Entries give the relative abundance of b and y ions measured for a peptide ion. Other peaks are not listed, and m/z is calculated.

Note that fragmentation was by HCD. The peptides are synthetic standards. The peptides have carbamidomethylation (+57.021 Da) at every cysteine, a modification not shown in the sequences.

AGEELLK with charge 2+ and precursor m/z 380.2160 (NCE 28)
(129.066,2300) "b(2)"
(147.113,1614) "y(1)"
(258.108,359) "b(3)"
(260.197,1841) "y(2)"
(316.187,33) "y(5)++"
(344.697,62) "y(6)++"
(373.281,1058) "y(3)"
(387.151,251) "b(4)"
(500.235,255) "b(5)"
(502.324,1833) "y(4)"
(631.366,3206) "y(5)"
(688.388,10000) "y(6)"

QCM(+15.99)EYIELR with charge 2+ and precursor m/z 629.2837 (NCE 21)
(175.119,2013) "y(1)"
(288.203,4231) "y(2)"
(289.096,1548) "b(2)"
(417.246,10000) "y(3)"
(436.132,267) "b(3)"
(485.239,2690) "y(7)++"
(530.330,6709) "y(4)"
(565.254,1516) "y(8)++"
(693.393,4937) "y(5)"
(728.238,410) "b(5)"
(822.436,3313) "y(6)"
(841.322,511) "b(6)"
(969.471,2578) "y(7)"
(970.365,385) "b(7)"
(1083.448,149) "b(8)"
(1129.502,343) "y(8)"

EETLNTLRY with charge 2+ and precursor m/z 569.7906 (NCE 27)
(182.081,566) "y(1)"
(259.092,1788) "b(2)"
(338.182,1659) "y(2)"
(360.140,873) "b(3)"
(390.224,288) "y(6)++"
(440.748,393) "y(7)++"
(451.266,1517) "y(3)"
(473.224,119) "b(4)"
(552.314,3899) "y(4)"
(587.267,65) "b(5)"
(666.357,10000) "y(5)"
(779.441,3005) "y(6)"
(880.489,5591) "y(7)"
(1009.531,221) "y(8)"

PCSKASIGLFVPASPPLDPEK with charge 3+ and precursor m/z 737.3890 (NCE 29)
(147.113,1840) "y(1)"
(258.091,1837) "b(2)"
(373.208,3008) "y(3)"
(398.216,972) "y(7)++"
(457.742,1444) "b(9)++"
(473.218,847) "b(4)"
(525.777,6567) "y(10)++"
(531.276,2888) "b(10)++"
(544.255,557) "b(5)"
(575.311,668) "y(11)++"
(580.810,961) "b(11)++"
(629.337,449) "b(12)++"
(631.287,501) "b(6)"
(698.372,1429) "y(6)"
(744.371,788) "b(7)"
(795.425,4597) "y(7)"
(801.392,886) "b(8)"
(805.424,551) "b(16)++"
(882.457,3018) "y(8)"
(914.476,1981) "b(9)"
(919.479,578) "b(18)++"
(953.494,1407) "y(9)"
(1032.527,1362) "b(20)++"
(1050.547,10000) "y(10)"
(1061.545,1807) "b(10)"
(1149.615,804) "y(11)"
(1160.613,1827) "b(11)"

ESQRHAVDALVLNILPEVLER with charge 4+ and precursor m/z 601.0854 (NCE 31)
(175.119,548) "y(1)"
(304.162,85) "y(2)"
(355.172,37) "b(6)++"
(371.708,2338) "y(6)++"
(402.879,38) "b(11)+++"
(404.707,94) "b(7)++"
(417.246,266) "y(3)"
(428.250,290) "y(7)++"
(440.574,54) "b(12)+++"
(462.220,274) "b(8)++"
(478.588,38) "b(13)+++"
(497.739,2043) "b(9)++"
(516.314,945) "y(4)"
(554.281,4714) "b(10)++"
(603.815,6558) "b(11)++"
(645.357,591) "y(5)"
(660.357,2654) "b(12)++"
(717.378,5664) "b(13)++"
(742.409,10000) "y(6)"
(773.920,1512) "b(14)++"
(808.406,216) "b(7)"
(830.462,64) "b(15)++"
(855.493,627) "y(7)"
(923.433,136) "b(8)"
(968.578,147) "y(8)"
(994.470,127) "b(9)"
(1082.620,47) "y(9)"
(1107.554,327) "b(10)"
(1206.623,210) "b(11)"
(1319.707,55) "b(12)"
(1433.750,41) "b(13)"

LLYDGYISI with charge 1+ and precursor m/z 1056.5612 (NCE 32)
(219.134,1689) "y(2)"
(227.175,6763) "b(2)"
(390.239,1710) "b(3)"
(505.266,1882) "b(4)"
(562.287,10000) "b(5)"
(725.350,3381) "b(6)"

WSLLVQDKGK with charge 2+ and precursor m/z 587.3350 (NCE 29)
(147.113,670) "y(1)"
(204.134,1548) "y(2)"
(274.119,5024) "b(2)"
(332.229,2839) "y(3)"
(337.695,162) "y(6)++"
(387.203,2426) "b(3)"
(394.237,551) "y(7)++"
(447.256,1464) "y(4)"
(450.779,2832) "y(8)++"
(494.295,2444) "y(9)++"
(500.287,1294) "b(4)"
(575.315,4351) "y(5)"
(599.355,522) "b(5)"
(674.383,10000) "y(6)"
(787.467,8579) "y(7)"
(842.441,436) "b(7)"
(900.551,8667) "y(8)"
(970.536,357) "b(8)"
(987.583,7334) "y(9)"
(1027.557,338) "b(9)"